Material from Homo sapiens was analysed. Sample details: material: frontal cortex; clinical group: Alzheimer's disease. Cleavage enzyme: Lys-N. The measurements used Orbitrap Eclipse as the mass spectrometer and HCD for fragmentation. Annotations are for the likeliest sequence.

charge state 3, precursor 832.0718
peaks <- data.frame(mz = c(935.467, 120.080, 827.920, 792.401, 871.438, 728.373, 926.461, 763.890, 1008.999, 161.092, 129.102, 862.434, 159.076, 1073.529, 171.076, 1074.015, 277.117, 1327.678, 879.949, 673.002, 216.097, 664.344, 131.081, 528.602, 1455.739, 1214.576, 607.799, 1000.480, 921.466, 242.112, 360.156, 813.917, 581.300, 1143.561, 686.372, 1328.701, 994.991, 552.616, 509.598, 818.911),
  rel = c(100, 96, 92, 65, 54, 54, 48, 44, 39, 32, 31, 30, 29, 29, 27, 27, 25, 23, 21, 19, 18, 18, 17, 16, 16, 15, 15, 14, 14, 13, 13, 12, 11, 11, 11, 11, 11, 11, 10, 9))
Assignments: 935.467 is b18++, 120.080 is immonium F, 827.920 is b16++, 792.401 is b15++, 871.438 is b17++, 728.373 is b13++, 926.461 is b18-H2O++, 763.890 is b14++, 1008.999 is b19++, 161.092 is y2, 862.434 is b17-H2O++, 159.076 is internal AS, 1073.529 is b20++, 277.117 is internal FE, 1327.678 is b12, 216.097 is internal SQ, 664.344 is b12++, 131.081 is internal AS-CO, 1455.739 is b13, 607.799 is b11++, 1000.480 is b19-NH3++, 1143.561 is b10, 686.372 is b6, 818.911 is b16-H2O++
Best hit: KLSELDDRADALQAGASQFETSAA - near certain
Mods: none; Chemical formula: C104H168N30O41; Theoretical neutral mass: 2493.1983 Da; Mass error: -1.9 ppm; Bond coverage: 13 of 23; Precursor neutral mass: 2493.194 Da; Order taken from the database: K1-D6, D7-D10, T21-S22